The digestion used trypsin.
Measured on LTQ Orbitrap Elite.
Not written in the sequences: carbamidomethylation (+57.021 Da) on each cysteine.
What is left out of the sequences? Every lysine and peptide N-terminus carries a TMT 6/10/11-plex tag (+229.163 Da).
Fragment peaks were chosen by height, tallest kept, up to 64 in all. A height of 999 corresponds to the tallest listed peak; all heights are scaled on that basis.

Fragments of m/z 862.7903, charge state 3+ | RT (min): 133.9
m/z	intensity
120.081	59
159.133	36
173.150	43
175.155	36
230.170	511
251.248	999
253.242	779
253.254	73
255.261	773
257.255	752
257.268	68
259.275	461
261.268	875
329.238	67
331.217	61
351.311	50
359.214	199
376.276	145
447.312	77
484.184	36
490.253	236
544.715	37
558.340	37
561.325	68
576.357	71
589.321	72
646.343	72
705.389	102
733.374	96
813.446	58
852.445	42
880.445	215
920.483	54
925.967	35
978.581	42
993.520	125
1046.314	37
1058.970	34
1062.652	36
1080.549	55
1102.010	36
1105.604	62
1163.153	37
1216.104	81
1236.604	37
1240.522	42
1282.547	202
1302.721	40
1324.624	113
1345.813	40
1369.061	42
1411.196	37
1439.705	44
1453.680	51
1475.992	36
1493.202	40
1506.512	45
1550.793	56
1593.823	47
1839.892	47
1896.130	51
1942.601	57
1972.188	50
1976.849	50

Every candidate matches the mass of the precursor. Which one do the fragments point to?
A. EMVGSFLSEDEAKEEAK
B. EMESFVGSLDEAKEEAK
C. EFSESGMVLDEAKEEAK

EMVGSFLSEDEAKEEAK, choice A. The b and y ions that match come to 16 for A, 9 for B and 8 for C.

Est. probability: 99%
Assigned peaks: immonium F 120.081, whole tag 230.170, a1 331.217, b1 359.214, y1 376.276, y2 447.312, b2 490.253, y3-H2O 558.340, a3 561.325, y3 576.357, b3 589.321, b4 646.343, y4 705.389, b5 733.374, a6 852.445, b6 880.445, b7 993.520, y5 1062.652, b8 1080.549, b10 1324.624, b11 1453.680, y10 1593.823